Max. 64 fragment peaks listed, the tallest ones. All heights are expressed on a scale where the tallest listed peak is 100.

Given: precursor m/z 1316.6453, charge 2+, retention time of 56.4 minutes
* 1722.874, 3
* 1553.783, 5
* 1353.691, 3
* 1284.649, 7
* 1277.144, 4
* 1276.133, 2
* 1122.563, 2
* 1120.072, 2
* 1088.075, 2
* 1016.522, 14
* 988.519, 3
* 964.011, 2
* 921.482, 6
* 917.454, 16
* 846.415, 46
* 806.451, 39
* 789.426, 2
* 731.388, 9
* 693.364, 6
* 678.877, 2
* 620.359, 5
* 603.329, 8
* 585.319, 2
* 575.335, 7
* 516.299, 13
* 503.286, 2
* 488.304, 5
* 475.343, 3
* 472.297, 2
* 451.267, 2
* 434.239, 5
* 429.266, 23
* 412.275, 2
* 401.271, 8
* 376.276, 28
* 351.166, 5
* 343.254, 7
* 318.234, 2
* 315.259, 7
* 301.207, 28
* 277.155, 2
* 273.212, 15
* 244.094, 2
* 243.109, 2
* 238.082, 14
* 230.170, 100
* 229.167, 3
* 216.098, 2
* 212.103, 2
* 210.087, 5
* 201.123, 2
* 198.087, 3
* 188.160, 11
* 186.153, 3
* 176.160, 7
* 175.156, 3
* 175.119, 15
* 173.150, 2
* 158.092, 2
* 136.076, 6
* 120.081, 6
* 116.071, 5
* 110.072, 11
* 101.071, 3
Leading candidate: (+229.16)-AQSSQDAVSSM(+15.99)NLFDLGGQYLR (99%)
Modified residues: a TMT 6/10/11-plex tag on the N-terminus and oxidation on M11 | Chemical formula: C109[13C]4H179N30[15N]O39S | Monoisotopic mass: 2631.2802 Da | Matched intensity: 72% | Bond coverage: 13 of 21 | Protein match: Poly(U)-binding-splicing factor PUF60 (Puf60, Q3UEB3) | Precursor neutral mass: 2631.276 Da | Stretches of unproven order: S9-F14, G17-Q19, Y20-L21
Ions assigned:
175.119: y1
451.267: y3
693.364: y6
806.451: y7
921.482: y8
301.207: b1
429.266: b2
516.299: b3
603.329: b4
731.388: b5
846.415: b6
917.454: b7
1016.522: b8
158.092: y1-NH3
434.239: y3-NH3
789.426: y7-NH3
1722.874: y16-CH4SO
585.319: b4-H2O
273.212: a1
401.271: a2
488.304: a3
575.335: a4
1284.649: prec-CH4SO++
198.087: internal QS-H2O
216.098: internal QS
243.109: internal GGQ
244.094: internal QD
277.155: internal YL
101.071: Q immonium
120.081: F immonium
136.076: Y immonium
230.170: cleaved tag

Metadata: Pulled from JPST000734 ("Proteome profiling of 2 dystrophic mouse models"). Taxonomy: Mus musculus. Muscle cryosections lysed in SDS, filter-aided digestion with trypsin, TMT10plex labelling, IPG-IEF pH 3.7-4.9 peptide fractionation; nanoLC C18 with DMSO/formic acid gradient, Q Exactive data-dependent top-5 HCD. Sample details: strain: C57BL/6 background; material: tibialis anterior muscle; health: mixed: healthy and Duchenne muscular dystrophy models; time: 16 weeks of age; multiplexed genotypes: wild type, mdx, mdx52 (3 mice each); fraction: IEF fraction 22. Protein digestion was performed with trypsin. Acquisition details: instrument Q Exactive, fragmentation HCD.